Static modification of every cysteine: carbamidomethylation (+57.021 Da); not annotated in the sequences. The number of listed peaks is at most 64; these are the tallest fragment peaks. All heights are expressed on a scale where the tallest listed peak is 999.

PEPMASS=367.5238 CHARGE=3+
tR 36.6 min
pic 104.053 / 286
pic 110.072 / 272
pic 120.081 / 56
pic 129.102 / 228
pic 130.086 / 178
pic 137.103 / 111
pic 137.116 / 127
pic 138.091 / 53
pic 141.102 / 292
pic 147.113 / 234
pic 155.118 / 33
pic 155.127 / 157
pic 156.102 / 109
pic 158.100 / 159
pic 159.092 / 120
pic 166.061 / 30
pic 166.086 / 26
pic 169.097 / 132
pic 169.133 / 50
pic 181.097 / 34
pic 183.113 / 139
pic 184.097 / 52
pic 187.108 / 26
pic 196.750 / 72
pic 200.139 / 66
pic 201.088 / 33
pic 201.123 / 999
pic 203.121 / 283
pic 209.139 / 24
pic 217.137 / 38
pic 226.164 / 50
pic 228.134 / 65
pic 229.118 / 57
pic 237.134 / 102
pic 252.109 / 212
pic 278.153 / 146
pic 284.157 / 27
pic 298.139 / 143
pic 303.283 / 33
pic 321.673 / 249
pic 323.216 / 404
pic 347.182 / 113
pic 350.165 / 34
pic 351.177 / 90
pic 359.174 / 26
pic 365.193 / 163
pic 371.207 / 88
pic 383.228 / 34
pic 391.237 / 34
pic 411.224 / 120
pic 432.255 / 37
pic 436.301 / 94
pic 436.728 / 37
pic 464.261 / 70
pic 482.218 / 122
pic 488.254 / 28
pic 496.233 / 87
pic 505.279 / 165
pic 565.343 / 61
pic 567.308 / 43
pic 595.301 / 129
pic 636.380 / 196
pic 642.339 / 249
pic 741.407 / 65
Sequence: DLMVHNIMK - high, 99%
Mods: none; Chemical formula: C47H81N13O13S2; Bond coverage: 7 of 8; Source protein: Nucleolar protein 9 (NOP9, Q86U38); Position in protein: 83-91; Precursor neutral mass: 1099.550 Da; Residues whose order the peaks leave open: D1-L2
Peak identities: 147.113 [y1], 278.153 [y2], 391.237 [y3], 505.279 [y4], 642.339 [y5], 321.673 [y5++], 741.407 [y6], 371.207 [y6++], 436.728 [y7++], 229.118 [b2], 129.102 [y1-H2O], 130.086 [y1-NH3], 488.254 [y4-NH3], 201.123 [a2], 351.177 [VHN internal], 359.174 [NIM internal], 365.193 [HNI internal], 464.261 [VHNI internal], 482.218 [MVHN internal], 496.233 [HNIM internal], 104.053 [M immonium], 110.072 [H immonium]

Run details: The sample was taken from Homo sapiens. Conditions of this sample: strain: HEK293; material: cells; extract: total proteome; method: SILAC labelling; fraction: 09. enzyme=trypsin. Peptide fragmentation: HCD.